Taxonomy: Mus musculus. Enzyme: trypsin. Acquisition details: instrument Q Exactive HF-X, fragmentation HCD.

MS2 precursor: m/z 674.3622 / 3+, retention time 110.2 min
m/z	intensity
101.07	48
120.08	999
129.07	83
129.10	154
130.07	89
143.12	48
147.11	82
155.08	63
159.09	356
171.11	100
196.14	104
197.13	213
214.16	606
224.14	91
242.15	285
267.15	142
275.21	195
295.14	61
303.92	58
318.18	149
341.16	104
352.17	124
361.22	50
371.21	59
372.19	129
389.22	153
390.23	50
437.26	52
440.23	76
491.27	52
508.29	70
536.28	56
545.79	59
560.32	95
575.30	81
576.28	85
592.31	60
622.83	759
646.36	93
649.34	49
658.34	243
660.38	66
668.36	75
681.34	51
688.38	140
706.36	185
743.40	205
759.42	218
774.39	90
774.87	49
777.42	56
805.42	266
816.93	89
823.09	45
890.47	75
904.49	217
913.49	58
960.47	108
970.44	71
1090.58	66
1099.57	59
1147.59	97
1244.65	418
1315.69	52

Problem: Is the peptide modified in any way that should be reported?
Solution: No modification to report.

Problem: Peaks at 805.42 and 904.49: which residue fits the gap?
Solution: Gap of 99.07 observed, consistent with residue mass 99.07 for valine (V).

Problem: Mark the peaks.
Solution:
  147.11 y1 +K
  275.21 y2 +K
  390.23 y3 +D
  592.31 y5 +MA
  706.36 y6 +N
  805.42 y7 +V
  904.49 y8 +V
  1090.58 y9 +W
  545.79 y9(2+)
  1147.59 y10 +G
  1244.65 y11 +P
  622.83 y11(2+)
  1315.69 y12 +A
  658.34 y12(2+)
  743.40 y14(2+) +GL
  816.93 y15(2+) +F
  890.47 y16(2+) +F
  242.15 b2 +QI
  389.22 b3 +F
  536.28 b4 +F
  777.42 b7 +GLA
  129.10 y1-18
  649.34 y12-18(2+)
  224.14 b2-18
  371.21 b3-18
  372.19 b3-17
  575.30 b5-18
  576.28 b5-17
  688.38 b6-18
  759.42 b7-18
  913.49 b9-18
  1099.57 b10-18
  101.07 a1
  214.16 a2
  361.22 a3
  508.29 a4
  668.36 prec-18(3+)
  143.12 GL-28 internal
  155.08 PG internal
  171.11 GL internal
  267.15 FF-28 internal
  295.14 FF internal
  318.18 FGL internal
  341.16 PGW internal
  352.17 FFG internal
  440.23 PGWV internal
  120.08 imm(F)
  159.09 imm(W)

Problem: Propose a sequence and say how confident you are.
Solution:
1) QIFFGLAPGWVVNMADKK: high

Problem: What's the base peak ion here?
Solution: m/z: 120.08 | Ion: imm(F) | Description: the immonium ion of phenylalanine

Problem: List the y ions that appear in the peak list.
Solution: y1, y2, y3, y5, y6, y7, y8, y9, y10, y11, y12, y14, y15 and y16.

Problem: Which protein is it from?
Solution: Large ribosomal subunit protein uL15m (Mrpl15, Q9CPR5), residues 263 to 280.

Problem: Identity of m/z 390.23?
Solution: You are looking at y3 at m/z 390.23, which corresponds to the last 3 residues (DKK), charge 1+.